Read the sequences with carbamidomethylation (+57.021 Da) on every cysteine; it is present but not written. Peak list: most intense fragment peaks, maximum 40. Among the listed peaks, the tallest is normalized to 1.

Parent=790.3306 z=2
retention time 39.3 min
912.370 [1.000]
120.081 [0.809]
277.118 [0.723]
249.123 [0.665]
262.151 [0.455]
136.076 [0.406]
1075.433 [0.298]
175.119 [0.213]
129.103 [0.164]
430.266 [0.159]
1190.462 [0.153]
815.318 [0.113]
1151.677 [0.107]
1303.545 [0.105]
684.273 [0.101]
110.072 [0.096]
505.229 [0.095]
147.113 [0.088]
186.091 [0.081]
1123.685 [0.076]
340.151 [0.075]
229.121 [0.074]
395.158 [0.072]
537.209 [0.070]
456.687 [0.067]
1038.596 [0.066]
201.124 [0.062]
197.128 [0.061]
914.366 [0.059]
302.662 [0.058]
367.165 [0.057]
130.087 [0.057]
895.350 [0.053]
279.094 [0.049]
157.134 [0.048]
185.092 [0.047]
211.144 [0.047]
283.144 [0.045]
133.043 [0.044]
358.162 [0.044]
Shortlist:
1. FELDYPMFCDSR (confidence 99%)
Elemental formula: C70H98N16O22S2
Monoisotopic mass: 1578.6483 Da
Bond coverage: 9 of 11
Organism: Echinococcus multilocularis
Measured neutral mass: 1578.647 Da
Labelled peaks: 175.119 y1 | 262.151 y2 | 537.209 y4 | 684.273 y5 | 815.318 y6 | 912.370 y7 | 456.687 y7²⁺ | 1075.433 y8 | 1190.462 y9 | 1303.545 y10 | 277.118 b2 | 505.229 b4 | 895.350 y7-NH3 | 249.123 a2 | 340.151 int ELD-H2O | 358.162 int ELD | 120.081 immonium F | 133.043 immonium C(cam) | 136.076 immonium Y

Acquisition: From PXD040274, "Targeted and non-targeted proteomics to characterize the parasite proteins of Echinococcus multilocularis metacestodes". Sample: Echinococcus multilocularis. Experimental condition: material: metacestode vesicle tissue; method: nanoLC C18, Q Exactive, data-dependent label-free. Cleavage enzyme: trypsin. Fragmentation technique: HCD.